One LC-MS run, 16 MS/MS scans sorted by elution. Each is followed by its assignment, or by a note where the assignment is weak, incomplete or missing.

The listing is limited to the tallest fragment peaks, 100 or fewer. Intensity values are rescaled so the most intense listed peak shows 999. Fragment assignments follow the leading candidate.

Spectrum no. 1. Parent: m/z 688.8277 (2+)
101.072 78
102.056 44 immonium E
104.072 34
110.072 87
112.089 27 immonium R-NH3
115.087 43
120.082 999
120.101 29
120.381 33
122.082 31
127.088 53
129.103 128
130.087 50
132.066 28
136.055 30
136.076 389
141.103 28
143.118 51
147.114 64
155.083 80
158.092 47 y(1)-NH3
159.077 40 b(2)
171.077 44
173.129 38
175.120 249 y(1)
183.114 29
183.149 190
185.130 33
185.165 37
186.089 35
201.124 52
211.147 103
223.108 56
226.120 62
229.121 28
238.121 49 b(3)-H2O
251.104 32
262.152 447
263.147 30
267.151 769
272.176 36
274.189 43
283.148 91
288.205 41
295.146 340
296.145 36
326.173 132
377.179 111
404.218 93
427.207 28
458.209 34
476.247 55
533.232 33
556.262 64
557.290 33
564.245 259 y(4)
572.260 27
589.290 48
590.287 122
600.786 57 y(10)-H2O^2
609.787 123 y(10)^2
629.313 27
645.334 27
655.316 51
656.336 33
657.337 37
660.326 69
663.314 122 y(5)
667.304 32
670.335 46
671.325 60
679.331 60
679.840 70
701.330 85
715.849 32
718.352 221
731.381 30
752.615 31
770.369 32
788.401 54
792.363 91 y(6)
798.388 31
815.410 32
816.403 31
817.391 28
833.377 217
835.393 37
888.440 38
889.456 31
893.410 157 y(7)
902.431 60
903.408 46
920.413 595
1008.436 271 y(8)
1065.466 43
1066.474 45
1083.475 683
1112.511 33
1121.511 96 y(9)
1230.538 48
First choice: GTPLDTEVPM[+31.9898]ER
Certainty: 0.85
Alternatives: other, 0.15
Mods: dioxidation on M10
Chemical formula: C56H93N15O23S
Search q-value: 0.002
Measured neutral mass: 1375.641 Da

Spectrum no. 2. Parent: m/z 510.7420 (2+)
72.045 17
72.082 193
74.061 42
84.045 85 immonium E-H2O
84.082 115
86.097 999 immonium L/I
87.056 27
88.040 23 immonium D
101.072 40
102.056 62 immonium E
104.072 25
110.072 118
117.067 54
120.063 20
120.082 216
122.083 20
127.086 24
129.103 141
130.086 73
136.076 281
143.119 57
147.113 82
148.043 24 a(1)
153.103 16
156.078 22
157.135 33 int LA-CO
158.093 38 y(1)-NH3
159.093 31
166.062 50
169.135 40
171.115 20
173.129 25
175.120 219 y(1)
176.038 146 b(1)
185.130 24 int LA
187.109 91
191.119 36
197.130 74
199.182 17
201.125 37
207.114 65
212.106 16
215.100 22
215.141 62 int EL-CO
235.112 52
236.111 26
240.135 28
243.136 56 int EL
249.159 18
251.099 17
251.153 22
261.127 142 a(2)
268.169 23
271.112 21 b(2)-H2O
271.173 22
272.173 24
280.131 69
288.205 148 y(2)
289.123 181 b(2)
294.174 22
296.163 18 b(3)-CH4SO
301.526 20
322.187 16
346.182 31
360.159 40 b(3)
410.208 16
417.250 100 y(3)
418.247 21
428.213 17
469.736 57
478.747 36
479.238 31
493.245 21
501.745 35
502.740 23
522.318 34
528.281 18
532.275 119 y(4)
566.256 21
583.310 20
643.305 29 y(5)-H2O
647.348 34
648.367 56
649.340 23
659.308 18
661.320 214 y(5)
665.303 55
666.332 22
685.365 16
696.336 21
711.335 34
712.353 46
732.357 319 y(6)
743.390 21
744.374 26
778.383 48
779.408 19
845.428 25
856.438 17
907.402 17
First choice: [+27.9949]-M[+15.9949]LAEDELR
Certainty: 0.90
Alternatives: none found
Mods: formylation on the N-terminus and oxidation on M1
Chemical formula: C41H69N11O17S
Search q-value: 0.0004
Measured neutral mass: 1019.469 Da

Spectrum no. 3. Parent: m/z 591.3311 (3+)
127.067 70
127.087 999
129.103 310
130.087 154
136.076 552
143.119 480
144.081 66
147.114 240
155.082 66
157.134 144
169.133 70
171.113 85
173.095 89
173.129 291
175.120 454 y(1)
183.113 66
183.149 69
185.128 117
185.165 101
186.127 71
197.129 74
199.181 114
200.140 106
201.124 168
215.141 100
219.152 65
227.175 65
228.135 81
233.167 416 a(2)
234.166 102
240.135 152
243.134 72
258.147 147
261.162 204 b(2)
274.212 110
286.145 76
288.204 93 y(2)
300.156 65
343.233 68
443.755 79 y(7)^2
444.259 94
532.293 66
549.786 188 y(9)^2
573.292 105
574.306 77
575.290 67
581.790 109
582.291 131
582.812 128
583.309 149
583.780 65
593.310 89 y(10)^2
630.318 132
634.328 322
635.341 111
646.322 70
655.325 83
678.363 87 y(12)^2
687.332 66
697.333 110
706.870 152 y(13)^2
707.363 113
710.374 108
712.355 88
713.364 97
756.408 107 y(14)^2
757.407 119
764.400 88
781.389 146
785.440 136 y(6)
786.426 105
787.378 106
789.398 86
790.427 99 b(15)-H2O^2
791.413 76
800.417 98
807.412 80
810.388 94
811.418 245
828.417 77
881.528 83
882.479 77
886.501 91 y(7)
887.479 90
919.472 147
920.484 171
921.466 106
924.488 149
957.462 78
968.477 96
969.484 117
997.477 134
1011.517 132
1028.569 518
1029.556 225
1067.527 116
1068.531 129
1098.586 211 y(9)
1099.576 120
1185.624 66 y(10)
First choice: IFVGGLSPDTPEEK[+14.0157]IR
Certainty: 0.55
Alternatives: IFVGGLSPDTPE[+14.0157]EKIR, 0.15; IFVGGLSPDTPEE[+14.0157]KIR, 0.15
Measured neutral mass: 1770.971 Da

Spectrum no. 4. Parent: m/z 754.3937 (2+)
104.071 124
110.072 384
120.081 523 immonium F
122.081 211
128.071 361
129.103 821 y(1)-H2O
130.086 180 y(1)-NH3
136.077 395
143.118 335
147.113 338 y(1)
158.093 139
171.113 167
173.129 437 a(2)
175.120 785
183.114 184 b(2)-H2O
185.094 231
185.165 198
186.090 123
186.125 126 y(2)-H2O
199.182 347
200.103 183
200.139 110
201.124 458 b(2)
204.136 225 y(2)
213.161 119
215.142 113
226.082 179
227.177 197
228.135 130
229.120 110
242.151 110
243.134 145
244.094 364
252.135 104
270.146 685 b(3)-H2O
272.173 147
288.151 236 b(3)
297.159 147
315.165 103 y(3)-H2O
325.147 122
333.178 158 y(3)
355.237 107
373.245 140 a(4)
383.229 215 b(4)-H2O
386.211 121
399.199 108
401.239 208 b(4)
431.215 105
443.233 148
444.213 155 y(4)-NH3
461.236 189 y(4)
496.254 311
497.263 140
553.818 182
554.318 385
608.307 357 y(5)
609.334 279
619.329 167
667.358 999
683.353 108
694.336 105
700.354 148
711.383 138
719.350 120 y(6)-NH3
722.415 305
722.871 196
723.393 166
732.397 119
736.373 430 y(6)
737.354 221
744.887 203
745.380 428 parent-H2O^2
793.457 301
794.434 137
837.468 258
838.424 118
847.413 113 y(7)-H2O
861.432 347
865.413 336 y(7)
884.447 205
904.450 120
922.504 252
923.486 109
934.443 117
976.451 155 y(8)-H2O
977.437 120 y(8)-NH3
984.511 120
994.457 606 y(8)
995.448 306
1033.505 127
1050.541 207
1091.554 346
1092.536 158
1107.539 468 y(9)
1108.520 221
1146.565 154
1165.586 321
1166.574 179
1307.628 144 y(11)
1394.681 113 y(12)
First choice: ISSLLEEQFQQ[+0.9840]GK
Certainty: 0.99
Alternatives: none found
Mods: deamidation on Q11
Chemical formula: C66H106N16O24
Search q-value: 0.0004
Measured neutral mass: 1506.773 Da

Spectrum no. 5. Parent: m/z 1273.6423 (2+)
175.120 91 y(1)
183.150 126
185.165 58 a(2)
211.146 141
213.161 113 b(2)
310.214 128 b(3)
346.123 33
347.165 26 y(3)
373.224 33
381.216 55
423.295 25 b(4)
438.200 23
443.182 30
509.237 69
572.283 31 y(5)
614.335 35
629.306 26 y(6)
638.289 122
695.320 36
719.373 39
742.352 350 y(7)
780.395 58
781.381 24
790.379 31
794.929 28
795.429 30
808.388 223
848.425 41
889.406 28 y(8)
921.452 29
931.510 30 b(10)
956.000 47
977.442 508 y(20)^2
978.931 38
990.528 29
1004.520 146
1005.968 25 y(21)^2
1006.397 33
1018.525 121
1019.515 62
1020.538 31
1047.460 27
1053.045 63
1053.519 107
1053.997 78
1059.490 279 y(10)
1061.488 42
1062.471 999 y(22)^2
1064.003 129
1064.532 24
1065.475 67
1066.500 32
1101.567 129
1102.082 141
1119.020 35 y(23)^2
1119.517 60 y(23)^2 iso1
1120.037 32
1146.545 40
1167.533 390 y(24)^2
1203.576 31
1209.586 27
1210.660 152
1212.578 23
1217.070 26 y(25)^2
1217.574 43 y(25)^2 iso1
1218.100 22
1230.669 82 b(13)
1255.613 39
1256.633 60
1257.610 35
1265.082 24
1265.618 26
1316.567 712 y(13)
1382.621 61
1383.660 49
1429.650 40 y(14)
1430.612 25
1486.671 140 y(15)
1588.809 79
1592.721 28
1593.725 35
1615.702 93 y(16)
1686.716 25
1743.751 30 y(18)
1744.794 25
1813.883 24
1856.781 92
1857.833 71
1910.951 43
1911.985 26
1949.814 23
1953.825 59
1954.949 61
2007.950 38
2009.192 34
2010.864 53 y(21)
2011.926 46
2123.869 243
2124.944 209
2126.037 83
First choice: IVPLP[+15.9949]GPP[+15.9949]GAEGLP[+15.9949]GSP[+15.9949]GFP[+15.9949]GPQGDR
Certainty: 0.70
Alternatives: other, 0.30
Measured neutral mass: 2545.270 Da

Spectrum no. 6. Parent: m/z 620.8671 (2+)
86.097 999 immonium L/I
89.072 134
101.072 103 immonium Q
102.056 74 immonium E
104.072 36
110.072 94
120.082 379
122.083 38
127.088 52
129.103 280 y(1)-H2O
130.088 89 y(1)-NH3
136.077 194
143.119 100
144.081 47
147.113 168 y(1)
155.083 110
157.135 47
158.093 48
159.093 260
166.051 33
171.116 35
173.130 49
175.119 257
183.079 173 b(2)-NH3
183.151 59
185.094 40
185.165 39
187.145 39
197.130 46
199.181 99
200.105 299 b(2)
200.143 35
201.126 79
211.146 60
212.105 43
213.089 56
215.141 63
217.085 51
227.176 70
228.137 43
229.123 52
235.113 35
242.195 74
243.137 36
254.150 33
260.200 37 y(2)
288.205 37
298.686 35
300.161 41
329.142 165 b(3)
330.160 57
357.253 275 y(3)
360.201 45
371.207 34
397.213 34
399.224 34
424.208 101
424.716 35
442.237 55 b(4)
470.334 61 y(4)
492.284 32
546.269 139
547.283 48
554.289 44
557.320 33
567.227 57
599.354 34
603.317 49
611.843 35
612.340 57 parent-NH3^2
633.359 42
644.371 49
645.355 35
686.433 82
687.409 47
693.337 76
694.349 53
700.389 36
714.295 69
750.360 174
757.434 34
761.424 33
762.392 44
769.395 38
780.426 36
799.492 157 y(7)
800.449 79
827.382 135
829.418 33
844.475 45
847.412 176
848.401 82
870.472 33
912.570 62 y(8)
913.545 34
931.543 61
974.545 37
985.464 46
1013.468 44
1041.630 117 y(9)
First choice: AQEILSQ[+0.9840]LPIK
Certainty: 0.95
Alternatives: none found
Mods: deamidation on Q7
Chemical formula: C56H97N13O18
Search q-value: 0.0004
Measured neutral mass: 1239.720 Da

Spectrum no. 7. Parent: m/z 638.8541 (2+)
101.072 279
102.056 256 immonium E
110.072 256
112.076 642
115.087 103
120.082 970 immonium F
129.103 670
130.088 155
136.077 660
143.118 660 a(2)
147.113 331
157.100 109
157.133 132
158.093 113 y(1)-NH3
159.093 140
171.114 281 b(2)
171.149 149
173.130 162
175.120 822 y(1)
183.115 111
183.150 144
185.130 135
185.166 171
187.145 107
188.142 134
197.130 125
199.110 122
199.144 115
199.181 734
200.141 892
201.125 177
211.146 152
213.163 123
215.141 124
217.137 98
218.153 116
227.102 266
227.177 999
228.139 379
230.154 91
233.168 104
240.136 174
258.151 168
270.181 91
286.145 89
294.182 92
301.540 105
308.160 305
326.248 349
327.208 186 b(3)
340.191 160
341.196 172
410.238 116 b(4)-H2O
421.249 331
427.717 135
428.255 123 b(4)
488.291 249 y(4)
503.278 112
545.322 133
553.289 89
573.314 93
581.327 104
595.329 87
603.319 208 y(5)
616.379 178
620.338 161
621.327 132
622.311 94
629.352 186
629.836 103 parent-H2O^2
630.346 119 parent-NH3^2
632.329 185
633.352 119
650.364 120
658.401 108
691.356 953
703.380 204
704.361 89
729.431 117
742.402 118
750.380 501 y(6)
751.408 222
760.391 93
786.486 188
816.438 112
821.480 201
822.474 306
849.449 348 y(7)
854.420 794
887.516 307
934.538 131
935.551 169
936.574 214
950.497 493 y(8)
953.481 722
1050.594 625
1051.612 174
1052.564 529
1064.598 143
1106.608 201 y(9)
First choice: GLK[+27.9949]TVFDEAIR
Certainty: 0.75
Alternatives: [+27.9949]-GLKTVFDEAIR, 0.10
Measured neutral mass: 1275.694 Da

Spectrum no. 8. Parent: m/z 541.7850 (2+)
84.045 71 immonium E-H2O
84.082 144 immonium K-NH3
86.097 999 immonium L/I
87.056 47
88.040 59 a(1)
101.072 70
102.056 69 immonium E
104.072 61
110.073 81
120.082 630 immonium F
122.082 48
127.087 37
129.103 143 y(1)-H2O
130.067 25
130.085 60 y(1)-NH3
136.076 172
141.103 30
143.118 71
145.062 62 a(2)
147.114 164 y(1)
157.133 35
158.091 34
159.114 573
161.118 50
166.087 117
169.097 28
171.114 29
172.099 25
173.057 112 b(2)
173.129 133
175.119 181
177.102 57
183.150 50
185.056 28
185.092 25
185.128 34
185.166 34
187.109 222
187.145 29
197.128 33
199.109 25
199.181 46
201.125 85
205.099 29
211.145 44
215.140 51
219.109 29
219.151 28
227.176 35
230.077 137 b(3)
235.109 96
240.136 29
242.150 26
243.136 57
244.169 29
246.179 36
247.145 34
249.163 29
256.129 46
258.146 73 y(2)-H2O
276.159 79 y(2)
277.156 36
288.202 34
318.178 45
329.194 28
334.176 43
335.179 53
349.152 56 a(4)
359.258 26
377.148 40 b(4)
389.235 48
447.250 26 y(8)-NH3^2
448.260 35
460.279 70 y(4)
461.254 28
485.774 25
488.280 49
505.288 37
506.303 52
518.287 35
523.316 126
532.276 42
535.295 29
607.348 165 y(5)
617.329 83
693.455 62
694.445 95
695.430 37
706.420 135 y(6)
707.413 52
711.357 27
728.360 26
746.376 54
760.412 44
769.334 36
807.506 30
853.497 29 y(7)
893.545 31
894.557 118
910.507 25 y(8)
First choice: DGGFVFALEK
Certainty: 0.99
Alternatives: none found
Mods: none
Chemical formula: C51H75N11O15
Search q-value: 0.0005
Measured neutral mass: 1081.555 Da

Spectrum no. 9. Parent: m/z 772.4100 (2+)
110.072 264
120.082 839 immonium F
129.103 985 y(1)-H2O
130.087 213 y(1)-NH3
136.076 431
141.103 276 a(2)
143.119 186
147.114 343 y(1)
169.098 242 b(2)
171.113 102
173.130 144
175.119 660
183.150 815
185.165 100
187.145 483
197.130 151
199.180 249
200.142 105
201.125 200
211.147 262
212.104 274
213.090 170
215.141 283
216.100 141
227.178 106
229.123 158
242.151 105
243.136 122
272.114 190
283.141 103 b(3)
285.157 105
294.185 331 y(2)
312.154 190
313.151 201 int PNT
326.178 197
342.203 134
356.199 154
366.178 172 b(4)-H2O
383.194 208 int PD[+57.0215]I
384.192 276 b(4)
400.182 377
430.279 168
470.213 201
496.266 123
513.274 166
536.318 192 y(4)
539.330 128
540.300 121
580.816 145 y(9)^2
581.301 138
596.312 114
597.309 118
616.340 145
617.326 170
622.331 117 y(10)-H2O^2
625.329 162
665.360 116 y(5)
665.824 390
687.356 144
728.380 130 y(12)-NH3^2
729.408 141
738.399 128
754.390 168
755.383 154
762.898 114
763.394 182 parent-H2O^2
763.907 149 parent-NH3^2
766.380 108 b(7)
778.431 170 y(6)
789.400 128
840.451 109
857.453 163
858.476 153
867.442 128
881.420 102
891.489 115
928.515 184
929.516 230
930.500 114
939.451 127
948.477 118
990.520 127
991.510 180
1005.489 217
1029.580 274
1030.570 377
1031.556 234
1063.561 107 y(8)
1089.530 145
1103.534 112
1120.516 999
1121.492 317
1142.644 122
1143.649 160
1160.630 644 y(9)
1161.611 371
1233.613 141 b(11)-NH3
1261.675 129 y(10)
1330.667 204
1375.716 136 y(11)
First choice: APNTPD[+57.0215]ILEIEFK
Certainty: 0.75
Alternatives: other, 0.25
Measured neutral mass: 1542.805 Da

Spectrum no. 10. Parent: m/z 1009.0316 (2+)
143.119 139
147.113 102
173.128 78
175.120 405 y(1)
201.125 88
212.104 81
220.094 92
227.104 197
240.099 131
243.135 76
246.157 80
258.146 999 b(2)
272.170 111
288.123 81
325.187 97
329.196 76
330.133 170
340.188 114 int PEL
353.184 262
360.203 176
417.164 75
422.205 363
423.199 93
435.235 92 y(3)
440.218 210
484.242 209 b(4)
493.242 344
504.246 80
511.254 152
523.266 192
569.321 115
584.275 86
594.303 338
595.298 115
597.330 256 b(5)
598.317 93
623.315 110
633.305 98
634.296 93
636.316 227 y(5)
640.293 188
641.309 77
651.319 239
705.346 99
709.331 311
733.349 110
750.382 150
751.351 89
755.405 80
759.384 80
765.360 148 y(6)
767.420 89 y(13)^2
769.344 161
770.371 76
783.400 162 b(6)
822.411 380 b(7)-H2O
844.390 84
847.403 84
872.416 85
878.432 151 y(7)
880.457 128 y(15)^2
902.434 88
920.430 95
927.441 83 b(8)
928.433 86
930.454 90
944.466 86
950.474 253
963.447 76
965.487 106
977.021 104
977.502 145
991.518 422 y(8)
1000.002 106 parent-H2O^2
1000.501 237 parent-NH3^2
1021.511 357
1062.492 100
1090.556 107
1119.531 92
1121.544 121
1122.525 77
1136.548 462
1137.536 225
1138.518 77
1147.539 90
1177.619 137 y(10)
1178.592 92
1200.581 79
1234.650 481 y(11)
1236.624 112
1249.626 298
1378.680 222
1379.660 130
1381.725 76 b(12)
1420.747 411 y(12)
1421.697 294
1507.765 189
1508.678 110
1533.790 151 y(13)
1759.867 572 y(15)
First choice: K[+14.0157]DPELWGSVLLESNPYR
Certainty: 0.90
Alternatives: none found
Mods: methylation on K1
Chemical formula: C92H141N23O28
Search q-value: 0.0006
Measured neutral mass: 2016.049 Da

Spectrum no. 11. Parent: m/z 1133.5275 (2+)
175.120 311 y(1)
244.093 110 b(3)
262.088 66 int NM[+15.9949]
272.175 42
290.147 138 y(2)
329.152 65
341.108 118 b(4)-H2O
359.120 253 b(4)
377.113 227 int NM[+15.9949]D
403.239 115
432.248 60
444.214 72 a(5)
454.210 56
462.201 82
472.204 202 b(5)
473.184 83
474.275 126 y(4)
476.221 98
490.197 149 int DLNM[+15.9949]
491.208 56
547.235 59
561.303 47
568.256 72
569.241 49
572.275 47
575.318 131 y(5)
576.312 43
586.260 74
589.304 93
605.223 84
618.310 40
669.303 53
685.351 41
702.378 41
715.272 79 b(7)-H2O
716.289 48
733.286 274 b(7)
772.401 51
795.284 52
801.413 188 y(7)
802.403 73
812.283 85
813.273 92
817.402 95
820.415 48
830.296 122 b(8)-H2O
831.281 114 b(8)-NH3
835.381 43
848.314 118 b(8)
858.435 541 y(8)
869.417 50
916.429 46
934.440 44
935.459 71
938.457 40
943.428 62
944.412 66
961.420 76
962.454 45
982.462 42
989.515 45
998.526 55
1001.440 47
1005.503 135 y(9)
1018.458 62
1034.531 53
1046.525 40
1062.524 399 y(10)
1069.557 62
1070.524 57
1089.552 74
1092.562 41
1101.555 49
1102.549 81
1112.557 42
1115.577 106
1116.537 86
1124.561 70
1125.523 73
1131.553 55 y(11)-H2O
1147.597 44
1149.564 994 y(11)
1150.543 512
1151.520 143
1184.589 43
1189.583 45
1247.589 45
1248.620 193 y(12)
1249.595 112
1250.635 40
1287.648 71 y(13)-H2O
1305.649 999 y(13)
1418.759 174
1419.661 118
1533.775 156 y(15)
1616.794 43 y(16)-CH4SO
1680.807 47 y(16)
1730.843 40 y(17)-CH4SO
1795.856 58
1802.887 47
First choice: [+27.9949]-SGADLNM[+15.9949]DIGVSGFGPETAIDR
Certainty: 0.80
Alternatives: other, 0.20
Measured neutral mass: 2265.040 Da

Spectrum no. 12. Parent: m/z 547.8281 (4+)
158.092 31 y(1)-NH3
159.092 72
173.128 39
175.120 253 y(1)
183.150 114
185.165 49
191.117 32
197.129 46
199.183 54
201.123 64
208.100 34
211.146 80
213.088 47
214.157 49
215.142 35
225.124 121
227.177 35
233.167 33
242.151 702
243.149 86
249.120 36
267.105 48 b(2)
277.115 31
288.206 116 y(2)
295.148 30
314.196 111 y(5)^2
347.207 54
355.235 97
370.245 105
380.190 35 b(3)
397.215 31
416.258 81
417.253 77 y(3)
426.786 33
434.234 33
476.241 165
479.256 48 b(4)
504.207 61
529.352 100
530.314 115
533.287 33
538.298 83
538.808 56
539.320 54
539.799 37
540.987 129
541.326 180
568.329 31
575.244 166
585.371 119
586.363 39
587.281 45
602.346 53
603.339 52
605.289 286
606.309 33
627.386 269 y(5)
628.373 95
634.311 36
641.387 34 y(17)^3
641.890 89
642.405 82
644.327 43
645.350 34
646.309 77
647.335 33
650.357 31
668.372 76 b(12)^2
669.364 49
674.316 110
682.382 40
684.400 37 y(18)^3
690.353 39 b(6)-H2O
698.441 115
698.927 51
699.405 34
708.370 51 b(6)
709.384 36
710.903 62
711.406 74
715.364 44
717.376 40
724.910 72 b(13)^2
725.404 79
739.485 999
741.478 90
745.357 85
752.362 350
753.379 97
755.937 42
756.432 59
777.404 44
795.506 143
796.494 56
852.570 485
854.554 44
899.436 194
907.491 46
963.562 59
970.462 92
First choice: HEIVQTLSLK[+14.0157]DGLIPLEIR
Certainty: 0.30
Alternatives: HEIVQTLSLKD[+14.0157]GLIPLEIR, 0.05; other, 0.65
Measured neutral mass: 2187.283 Da

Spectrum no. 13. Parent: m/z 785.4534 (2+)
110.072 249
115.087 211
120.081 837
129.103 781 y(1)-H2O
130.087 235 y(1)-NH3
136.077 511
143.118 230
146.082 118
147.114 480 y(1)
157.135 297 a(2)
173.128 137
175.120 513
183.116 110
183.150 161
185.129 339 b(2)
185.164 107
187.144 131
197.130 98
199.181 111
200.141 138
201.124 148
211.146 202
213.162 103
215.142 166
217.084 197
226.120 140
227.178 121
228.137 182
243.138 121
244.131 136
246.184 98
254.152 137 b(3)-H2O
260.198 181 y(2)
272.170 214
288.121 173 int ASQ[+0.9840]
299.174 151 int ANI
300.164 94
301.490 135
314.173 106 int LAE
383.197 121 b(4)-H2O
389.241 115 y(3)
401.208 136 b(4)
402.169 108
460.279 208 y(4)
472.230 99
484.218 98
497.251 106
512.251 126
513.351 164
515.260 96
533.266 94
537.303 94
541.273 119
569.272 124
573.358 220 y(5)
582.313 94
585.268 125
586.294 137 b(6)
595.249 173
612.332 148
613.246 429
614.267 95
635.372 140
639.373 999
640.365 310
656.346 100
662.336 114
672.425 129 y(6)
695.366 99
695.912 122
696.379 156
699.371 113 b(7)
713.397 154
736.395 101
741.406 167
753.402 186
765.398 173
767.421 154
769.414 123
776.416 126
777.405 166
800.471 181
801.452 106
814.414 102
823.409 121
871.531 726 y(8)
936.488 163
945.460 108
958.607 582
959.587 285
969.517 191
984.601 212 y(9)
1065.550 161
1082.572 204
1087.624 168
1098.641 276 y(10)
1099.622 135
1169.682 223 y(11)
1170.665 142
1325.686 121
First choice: LASQ[+0.9840]ANIAQVLAELK
Certainty: 0.90
Alternatives: LASQAN[+0.9840]IAQVLAELK, 0.05
Mods: deamidation on Q4
Chemical formula: C69H120N18O23
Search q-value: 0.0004
Measured neutral mass: 1568.892 Da

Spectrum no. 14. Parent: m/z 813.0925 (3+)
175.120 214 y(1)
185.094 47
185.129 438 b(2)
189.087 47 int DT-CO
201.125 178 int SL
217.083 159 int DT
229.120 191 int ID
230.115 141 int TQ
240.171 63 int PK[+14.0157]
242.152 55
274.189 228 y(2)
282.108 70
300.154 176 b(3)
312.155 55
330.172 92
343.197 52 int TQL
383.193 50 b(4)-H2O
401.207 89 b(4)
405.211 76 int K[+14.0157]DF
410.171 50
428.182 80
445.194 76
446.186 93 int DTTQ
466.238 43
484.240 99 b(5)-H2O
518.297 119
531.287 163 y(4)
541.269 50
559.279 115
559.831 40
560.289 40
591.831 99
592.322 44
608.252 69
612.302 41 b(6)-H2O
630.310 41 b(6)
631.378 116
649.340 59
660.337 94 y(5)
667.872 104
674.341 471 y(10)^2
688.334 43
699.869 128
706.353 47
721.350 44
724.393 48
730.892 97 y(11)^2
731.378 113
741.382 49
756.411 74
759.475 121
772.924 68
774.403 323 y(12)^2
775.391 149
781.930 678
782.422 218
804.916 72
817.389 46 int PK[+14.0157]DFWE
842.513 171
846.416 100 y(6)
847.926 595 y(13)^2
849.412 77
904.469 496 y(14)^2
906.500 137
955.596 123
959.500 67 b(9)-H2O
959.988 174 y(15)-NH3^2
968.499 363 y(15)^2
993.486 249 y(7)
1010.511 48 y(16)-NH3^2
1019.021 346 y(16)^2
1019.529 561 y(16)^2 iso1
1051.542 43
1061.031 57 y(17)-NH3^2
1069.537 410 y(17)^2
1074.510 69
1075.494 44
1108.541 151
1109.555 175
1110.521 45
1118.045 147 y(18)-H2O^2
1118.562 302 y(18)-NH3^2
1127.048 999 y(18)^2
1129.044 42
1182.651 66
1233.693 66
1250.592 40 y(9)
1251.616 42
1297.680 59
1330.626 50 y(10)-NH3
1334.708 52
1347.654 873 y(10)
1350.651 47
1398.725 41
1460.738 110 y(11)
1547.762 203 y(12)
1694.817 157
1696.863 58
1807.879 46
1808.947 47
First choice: AIDTTQLFSLPK[+14.0157]DFWEQEVR
Certainty: 0.70
Alternatives: AIDTTQLFSLPKD[+14.0157]FWEQEVR, 0.15
Measured neutral mass: 2436.256 Da

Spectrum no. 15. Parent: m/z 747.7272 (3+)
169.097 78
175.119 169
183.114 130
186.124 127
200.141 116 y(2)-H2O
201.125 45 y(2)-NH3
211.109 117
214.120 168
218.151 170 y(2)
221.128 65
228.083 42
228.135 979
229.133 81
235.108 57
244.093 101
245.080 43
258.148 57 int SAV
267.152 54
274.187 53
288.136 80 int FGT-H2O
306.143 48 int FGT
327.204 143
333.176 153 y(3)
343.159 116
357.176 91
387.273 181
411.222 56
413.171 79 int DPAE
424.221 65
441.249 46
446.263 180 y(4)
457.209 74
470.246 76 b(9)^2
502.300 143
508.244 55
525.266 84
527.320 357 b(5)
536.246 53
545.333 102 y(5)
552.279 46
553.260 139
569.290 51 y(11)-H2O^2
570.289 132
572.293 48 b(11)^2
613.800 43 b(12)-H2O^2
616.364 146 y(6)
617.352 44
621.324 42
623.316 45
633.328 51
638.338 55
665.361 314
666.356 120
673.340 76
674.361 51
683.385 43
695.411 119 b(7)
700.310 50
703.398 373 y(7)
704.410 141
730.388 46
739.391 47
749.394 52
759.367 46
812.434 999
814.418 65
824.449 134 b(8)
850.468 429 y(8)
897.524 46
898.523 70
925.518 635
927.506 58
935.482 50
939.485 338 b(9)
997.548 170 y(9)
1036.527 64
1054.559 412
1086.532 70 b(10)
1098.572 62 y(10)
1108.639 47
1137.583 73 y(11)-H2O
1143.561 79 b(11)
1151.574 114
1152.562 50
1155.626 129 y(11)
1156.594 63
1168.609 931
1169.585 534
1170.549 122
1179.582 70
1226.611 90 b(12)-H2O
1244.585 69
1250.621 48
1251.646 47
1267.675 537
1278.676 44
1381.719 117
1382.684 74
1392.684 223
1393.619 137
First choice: IK[+14.0157]VGDPAEDFGTFFSAVIDAK
Certainty: 0.70
Alternatives: IKVGD[+14.0157]PAEDFGTFFSAVIDAK, 0.15; other, 0.15
Measured neutral mass: 2240.160 Da

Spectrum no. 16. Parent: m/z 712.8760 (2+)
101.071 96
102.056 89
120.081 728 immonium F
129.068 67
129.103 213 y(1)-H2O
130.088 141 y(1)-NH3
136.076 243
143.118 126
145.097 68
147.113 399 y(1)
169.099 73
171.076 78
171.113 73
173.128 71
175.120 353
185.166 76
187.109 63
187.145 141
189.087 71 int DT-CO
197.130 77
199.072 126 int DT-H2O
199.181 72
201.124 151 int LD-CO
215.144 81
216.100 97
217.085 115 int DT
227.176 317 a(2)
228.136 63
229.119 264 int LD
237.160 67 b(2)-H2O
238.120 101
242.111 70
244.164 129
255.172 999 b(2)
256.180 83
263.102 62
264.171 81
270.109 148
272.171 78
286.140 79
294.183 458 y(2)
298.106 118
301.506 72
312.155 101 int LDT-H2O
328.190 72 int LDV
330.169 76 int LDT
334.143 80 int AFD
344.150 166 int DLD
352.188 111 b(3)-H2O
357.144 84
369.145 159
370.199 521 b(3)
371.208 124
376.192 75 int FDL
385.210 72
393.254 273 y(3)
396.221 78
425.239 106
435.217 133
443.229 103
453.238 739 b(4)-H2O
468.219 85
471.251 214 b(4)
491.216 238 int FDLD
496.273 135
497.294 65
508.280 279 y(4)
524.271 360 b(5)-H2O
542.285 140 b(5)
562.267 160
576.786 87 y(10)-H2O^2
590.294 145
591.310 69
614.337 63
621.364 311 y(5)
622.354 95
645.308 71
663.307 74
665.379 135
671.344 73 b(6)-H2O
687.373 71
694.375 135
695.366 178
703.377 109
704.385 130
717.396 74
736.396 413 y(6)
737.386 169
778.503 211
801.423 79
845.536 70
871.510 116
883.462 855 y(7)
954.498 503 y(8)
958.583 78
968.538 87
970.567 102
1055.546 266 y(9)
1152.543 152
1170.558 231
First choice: [+27.9949]-LLDTAFDLDVFK
Certainty: 0.90
Alternatives: none found
Mods: formylation on the N-terminus
Chemical formula: C67H101N13O21
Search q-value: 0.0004
Measured neutral mass: 1423.737 Da

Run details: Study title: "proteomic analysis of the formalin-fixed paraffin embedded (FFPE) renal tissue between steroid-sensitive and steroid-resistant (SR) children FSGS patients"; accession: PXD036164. Species sampled: Homo sapiens. Sample details: material: kidney biopsy, formalin-fixed paraffin-embedded; clinical group: focal segmental glomerulosclerosis (children). The protease used was trypsin. Spectra from Q Exactive HF, fragmentation method HCD.